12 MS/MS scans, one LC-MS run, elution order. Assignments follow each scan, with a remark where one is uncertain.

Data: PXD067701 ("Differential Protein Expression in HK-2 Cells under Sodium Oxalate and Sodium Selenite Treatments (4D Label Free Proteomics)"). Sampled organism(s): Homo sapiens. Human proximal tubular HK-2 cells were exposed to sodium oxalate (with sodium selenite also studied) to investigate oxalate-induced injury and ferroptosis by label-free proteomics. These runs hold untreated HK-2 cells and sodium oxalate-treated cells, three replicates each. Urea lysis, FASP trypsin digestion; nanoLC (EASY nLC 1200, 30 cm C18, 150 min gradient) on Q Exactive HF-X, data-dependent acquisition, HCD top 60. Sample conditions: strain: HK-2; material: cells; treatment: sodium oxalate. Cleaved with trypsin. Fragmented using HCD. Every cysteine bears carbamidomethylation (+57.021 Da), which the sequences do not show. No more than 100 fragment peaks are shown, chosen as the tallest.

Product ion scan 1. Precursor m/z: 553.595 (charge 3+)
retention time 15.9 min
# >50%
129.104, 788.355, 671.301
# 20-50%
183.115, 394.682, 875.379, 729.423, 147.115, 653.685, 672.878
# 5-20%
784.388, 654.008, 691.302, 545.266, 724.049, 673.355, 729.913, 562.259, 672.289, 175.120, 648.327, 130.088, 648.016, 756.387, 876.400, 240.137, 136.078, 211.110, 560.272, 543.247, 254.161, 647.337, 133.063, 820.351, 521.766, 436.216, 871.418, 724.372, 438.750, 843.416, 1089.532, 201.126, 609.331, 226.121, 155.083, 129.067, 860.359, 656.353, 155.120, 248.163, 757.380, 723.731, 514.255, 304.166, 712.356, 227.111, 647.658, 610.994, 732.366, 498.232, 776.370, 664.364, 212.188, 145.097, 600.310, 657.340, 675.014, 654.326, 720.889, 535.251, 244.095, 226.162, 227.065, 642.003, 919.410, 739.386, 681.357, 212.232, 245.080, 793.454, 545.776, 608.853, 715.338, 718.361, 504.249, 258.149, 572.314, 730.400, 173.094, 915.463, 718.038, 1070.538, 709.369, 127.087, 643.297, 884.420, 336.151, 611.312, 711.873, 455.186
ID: RPCEQISPEEEER
Confidence in the match: confident
Explained intensity: 27%
Assignments:
mz,ion
175.120,y1
226.162,a2
254.161,b2
304.166,y2
336.151,b5^2
394.682,y6^2
436.216,b7^2
543.247,b4
562.259,y4
671.301,b5
691.302,y5
756.387,a6
784.388,b6
788.355,y6
871.418,b7
875.379,y7

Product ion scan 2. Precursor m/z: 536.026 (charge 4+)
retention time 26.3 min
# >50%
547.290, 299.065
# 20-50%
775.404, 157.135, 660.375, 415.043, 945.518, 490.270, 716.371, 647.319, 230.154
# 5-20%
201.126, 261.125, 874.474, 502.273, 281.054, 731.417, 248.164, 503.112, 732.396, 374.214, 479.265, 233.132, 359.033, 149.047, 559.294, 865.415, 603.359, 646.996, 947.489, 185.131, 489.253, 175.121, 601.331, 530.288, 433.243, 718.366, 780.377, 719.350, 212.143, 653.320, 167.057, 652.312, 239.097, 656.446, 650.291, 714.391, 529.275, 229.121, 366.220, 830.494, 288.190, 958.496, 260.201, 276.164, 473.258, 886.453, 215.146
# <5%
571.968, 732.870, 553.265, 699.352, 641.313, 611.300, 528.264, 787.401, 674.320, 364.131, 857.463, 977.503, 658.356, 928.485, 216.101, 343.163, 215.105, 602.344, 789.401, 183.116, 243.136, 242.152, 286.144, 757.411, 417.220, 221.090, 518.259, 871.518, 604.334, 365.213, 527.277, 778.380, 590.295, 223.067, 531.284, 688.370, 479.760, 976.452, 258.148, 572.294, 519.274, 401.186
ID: AIQDHLLEVEQSKDQMEK
Confidence in the match: fairly confident
Explained intensity: 8%
Assignments:
mz,ion
157.135,a2
185.131,b2
258.148,y2-18
276.164,y2
571.968,y14^3
611.300,y10^2
650.291,y5
778.380,y6
865.415,y7
976.452,y8-17
Probably mixed in: TKPYIQVDIGGGQTK, 3+, precursor 535.63. Ions: b2 230.154, y2 248.164, y4 433.243, b4 490.270, y6 547.290, b5 603.359, y7 660.375, b6 731.417, y8 775.404, y9 874.474, b8 945.518

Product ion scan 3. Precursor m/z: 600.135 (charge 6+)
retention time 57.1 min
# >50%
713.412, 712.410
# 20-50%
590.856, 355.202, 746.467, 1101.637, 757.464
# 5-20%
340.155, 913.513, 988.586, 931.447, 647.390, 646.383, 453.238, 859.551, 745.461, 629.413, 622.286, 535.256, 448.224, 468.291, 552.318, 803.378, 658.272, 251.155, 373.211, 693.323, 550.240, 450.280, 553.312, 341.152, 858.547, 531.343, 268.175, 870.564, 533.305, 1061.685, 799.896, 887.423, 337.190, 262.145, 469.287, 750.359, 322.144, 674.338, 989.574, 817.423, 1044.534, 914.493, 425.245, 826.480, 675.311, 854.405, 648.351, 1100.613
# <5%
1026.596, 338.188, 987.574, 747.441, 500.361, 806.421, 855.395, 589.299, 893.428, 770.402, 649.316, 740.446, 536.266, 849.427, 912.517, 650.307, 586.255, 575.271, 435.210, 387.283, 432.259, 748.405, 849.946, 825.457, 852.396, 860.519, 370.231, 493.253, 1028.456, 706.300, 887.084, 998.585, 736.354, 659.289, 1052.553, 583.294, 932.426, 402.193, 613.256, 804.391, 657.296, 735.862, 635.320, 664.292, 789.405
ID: LHSFESHKDEIFQVQWSPHNETILASSGTDR
Confidence in the match: fairly confident
Explained intensity: 9%
Assignments:
mz,ion
251.155,b2
338.188,b3
448.224,y4
535.256,y5
622.286,y6
675.311,y7-18
693.323,y7
735.862,b12^2
799.896,b13^2
806.421,y8
849.427,b14^2
Probably mixed in: KGTQCVEQIQELVLR, 3+, precursor 601.00. Ions: y4 500.361, b5 575.271, b6 674.338, y6 757.464, b7 803.378, b8 931.447, b9 1044.534

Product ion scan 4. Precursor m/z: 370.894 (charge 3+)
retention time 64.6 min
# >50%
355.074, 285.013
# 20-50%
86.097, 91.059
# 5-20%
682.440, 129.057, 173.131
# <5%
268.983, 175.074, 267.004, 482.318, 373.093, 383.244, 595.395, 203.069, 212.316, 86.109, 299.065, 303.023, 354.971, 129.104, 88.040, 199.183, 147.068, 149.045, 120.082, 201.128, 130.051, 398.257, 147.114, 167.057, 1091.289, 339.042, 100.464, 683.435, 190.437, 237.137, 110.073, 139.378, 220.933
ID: DSILSIVHVK
Confidence in the match: confident
Explained intensity: 22%
Assignments:
mz,ion
86.097,imm L/I
88.040,a1
110.073,imm H
129.104,y1-18
147.114,y1
175.074,a2
203.069,b2
383.244,y3
398.257,y7^2
482.318,y4
595.395,y5
682.440,y6

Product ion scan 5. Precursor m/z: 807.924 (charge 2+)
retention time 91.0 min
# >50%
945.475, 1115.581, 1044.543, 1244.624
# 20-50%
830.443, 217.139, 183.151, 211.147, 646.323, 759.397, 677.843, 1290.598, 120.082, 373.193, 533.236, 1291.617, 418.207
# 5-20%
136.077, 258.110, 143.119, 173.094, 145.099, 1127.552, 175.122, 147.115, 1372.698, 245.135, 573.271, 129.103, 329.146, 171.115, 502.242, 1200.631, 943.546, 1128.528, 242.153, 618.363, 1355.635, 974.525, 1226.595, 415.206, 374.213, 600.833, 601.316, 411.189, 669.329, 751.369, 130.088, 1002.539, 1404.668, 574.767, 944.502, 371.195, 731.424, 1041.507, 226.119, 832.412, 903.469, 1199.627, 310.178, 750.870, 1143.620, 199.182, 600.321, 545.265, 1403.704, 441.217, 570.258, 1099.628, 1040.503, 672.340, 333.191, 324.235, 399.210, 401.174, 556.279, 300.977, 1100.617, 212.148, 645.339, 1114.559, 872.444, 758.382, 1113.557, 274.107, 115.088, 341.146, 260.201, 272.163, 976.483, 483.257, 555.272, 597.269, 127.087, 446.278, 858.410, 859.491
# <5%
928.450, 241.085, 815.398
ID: QLEAEQAYKYMIK
Confidence in the match: leaning
Assignments:
mz,ion
129.103,y1-18
130.088,y1-17
136.077,imm Y
147.115,y1
242.153,b2
260.201,y2
371.195,b3
374.213,y3-17
669.329,b11-18^2
1044.543,y8
1244.624,y10
1355.635,b11

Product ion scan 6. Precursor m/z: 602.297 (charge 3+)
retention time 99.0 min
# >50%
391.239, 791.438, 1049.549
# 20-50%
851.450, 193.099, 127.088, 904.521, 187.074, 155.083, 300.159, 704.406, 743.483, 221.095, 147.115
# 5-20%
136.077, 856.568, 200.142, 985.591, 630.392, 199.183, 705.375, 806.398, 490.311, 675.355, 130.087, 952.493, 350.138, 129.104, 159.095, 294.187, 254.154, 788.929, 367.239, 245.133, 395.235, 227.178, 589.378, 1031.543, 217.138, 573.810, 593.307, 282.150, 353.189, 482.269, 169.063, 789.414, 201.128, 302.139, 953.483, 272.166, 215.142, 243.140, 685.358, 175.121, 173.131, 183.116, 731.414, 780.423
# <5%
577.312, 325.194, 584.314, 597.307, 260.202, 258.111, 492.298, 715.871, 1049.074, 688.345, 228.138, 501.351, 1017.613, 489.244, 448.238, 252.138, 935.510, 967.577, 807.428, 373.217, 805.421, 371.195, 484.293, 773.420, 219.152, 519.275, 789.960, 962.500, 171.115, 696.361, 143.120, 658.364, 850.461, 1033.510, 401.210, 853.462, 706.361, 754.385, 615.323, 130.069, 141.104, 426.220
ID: LLMSEDYFTQAMEVK
Confidence in the match: fairly confident
Explained intensity: 11%
Assignments:
mz,ion
129.104,y1-18
130.087,y1-17
136.077,imm Y
147.115,y1
199.183,a2
227.178,b2
353.189,y6^2
489.244,y4-17
577.312,y5
688.345,y6-17
705.375,y6
953.483,y8

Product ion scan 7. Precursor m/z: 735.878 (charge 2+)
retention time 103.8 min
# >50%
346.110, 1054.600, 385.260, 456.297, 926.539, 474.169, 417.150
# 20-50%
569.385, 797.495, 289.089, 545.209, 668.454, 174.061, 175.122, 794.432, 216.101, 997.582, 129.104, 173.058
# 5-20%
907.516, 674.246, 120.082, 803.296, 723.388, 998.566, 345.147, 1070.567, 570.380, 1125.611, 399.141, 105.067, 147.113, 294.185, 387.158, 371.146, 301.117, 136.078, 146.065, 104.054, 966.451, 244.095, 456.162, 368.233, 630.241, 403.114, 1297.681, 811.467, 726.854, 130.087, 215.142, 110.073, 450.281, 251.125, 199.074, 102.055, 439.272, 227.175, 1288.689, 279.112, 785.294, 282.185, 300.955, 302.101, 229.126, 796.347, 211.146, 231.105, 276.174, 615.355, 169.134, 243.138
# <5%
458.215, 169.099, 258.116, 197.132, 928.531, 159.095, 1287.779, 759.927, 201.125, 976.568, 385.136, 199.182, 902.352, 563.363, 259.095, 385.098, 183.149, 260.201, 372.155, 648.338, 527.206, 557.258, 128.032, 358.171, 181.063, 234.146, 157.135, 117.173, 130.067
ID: (ac)-MDGAGAEEVLAPLR
Confidence in the match: confident
Explained intensity: 68%
Assignments:
mz,ion
102.055,imm E
104.054,imm M
146.065,a1
169.099,AP internal
173.058,DG internal
174.061,b1
175.122,y1
211.146,PL internal
244.095,DGA internal
259.095,EE internal
282.185,LAP internal
289.089,b2
301.117,DGAG internal
346.110,b3
368.233,y3-17
385.260,y3
387.158,GAEE internal
399.141,b4-18
417.150,b4
439.272,y4-17
456.162,b5-18
456.297,y4
474.169,b5
527.206,b6-18
545.209,b6
569.385,y5
668.454,y6
674.246,b7
785.294,b8-18
797.495,y7
803.296,b8
902.352,b9
926.539,y8
997.582,y9
1054.600,y10
1297.681,y13

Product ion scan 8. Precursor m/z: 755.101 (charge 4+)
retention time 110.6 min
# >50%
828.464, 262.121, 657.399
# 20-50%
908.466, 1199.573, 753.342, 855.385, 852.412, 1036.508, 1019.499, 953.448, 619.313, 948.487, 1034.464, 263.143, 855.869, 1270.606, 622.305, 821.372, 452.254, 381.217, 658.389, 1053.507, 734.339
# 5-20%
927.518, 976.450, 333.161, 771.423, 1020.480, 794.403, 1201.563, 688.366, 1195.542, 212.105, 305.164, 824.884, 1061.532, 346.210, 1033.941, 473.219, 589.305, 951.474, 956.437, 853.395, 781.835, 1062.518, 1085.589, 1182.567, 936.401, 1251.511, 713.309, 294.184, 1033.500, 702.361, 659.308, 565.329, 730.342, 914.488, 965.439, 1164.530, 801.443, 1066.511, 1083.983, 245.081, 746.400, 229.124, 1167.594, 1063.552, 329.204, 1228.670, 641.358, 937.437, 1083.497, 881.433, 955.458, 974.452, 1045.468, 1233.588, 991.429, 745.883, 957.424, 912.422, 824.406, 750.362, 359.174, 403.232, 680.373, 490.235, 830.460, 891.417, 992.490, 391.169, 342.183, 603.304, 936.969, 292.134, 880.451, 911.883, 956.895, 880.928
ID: DLGHAQMVVDELFSSHSDLDSDSELDR
Confidence in the match: confident
Explained intensity: 22%
Assignments:
mz,ion
212.105,b4^2
229.124,b2
403.232,y3
619.313,y5
622.305,b6
734.339,y6
753.342,b7
781.835,y14^2
821.372,y7
852.412,b8
855.385,y15^2
936.401,y8
951.474,b9
976.450,y17^2
1033.941,y18^2
1066.511,b10
1083.497,y19^2
1164.530,y10
1195.542,b11
1251.511,y11

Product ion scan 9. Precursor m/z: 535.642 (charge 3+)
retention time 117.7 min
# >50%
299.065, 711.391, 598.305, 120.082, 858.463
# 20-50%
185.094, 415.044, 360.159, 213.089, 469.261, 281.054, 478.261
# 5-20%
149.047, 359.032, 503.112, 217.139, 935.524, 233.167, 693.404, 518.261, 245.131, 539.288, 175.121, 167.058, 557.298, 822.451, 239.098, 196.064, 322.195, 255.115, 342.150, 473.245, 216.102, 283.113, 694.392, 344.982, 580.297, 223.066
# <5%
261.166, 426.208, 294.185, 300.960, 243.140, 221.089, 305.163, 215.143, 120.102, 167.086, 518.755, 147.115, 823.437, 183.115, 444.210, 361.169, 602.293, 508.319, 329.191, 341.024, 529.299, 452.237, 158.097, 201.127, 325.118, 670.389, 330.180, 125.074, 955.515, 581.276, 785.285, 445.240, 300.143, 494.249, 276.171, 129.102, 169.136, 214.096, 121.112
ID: INTDLLPTSYQLVK
Confidence in the match: fairly confident
Explained intensity: 5%
Assignments:
mz,ion
129.102,y1-18
147.115,y1
426.208,b4-18
444.210,b4
529.299,a5
539.288,b5-18
557.298,b5
670.389,b6
935.524,y8
955.515,b9

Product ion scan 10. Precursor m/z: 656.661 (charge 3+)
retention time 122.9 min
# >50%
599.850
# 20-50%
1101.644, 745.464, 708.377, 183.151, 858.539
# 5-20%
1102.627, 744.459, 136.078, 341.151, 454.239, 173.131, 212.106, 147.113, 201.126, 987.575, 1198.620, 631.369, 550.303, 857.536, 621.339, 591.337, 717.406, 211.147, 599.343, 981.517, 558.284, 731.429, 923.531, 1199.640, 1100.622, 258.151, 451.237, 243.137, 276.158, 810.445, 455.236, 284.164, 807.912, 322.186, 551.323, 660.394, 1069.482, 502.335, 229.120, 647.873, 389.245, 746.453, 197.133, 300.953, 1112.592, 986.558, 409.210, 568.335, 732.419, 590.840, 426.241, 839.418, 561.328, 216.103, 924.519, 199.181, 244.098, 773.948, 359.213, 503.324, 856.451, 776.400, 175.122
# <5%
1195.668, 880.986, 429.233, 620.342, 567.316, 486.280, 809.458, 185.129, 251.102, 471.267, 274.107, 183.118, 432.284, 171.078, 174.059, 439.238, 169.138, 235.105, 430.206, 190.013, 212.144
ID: SLEVEVLEDDMSAVEFR
Confidence in the match: fairly confident
Explained intensity: 15%
Assignments:
mz,ion
173.131,a2
175.122,y1
183.118,b2-18
201.126,b2
322.186,y2
429.233,b4
451.237,y3
550.303,y4
558.284,b5
621.339,y5
708.377,y6
839.418,y7
1069.482,y9

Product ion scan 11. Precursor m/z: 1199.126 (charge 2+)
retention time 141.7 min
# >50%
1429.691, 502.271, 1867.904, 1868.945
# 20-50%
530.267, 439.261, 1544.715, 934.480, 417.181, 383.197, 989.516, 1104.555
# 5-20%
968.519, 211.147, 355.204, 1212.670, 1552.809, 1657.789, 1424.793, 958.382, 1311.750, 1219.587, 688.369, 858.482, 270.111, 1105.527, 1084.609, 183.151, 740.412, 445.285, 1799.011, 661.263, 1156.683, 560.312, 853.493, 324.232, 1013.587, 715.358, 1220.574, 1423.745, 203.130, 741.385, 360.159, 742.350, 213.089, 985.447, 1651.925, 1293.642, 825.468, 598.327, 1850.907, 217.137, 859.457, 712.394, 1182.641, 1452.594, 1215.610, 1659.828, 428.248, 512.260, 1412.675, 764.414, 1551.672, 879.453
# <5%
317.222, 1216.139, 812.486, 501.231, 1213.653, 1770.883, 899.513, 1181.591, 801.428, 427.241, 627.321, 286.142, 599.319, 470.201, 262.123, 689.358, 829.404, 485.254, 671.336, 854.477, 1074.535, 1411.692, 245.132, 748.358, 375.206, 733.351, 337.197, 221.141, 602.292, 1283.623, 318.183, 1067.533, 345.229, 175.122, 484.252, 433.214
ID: FPDGIPLLDPIDDMGIQDQGLK
Confidence in the match: confident
Explained intensity: 53%
Assignments:
mz,ion
217.137,a2
245.132,b2
270.111,PDG internal
286.142,DGI internal
317.222,y3
324.232,IPL internal
360.159,b3
383.197,PDGI internal
417.181,b4
428.248,y4-17
439.261,PLLD internal
445.285,y4
502.271,a5
512.260,b5-18
530.267,b5
560.312,y5
627.321,b6
671.336,y6-17
688.369,y6
715.358,y13^2
740.412,b7
829.404,y15^2
853.493,b8
858.482,y8
934.480,y17^2
968.519,b9
989.516,y9
1104.555,y10
1219.587,y11
1411.692,y13-18
1412.675,y13-17
1429.691,y13
1544.715,y14
1657.789,y15
1770.883,y16
1850.907,y17-17

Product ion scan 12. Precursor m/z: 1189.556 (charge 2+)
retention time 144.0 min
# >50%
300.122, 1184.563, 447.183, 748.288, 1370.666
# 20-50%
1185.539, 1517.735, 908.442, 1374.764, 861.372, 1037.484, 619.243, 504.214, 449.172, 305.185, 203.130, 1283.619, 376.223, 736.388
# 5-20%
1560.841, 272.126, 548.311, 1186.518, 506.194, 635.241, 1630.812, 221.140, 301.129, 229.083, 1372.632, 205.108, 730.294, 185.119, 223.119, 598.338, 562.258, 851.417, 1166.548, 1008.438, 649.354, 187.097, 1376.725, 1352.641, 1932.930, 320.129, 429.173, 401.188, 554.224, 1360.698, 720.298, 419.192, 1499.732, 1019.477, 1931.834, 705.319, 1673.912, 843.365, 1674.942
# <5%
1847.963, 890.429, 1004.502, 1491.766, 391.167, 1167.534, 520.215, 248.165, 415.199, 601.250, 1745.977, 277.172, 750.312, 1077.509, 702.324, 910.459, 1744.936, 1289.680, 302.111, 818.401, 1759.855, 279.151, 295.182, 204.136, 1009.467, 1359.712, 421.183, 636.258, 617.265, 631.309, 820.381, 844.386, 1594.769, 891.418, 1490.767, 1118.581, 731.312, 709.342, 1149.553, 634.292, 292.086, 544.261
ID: (ac)-ADAFGDELFSVFEGDSTTAAGTK
Confidence in the match: confident
Explained intensity: 59%
Assignments:
mz,ion
229.083,b2
248.165,y2
272.126,a3
300.122,b3
305.185,y3
320.129,FGD internal
376.223,y4
391.167,DAFG internal
449.172,FGDE internal
504.214,b5
548.311,y6
619.243,b6
649.354,y7
736.388,y8
748.288,b7
843.365,b8-18
851.417,y9
861.372,b8
890.429,y10-18
891.418,y10-17
908.442,y10
1008.438,b9
1019.477,y11-18
1037.484,y11
1166.548,y12-18
1167.534,y12-17
1184.563,y12
1283.619,y13
1352.641,y14-18
1370.666,y14
1499.732,y15-18
1517.735,y15
1630.812,y16
1759.855,y17
1931.834,b18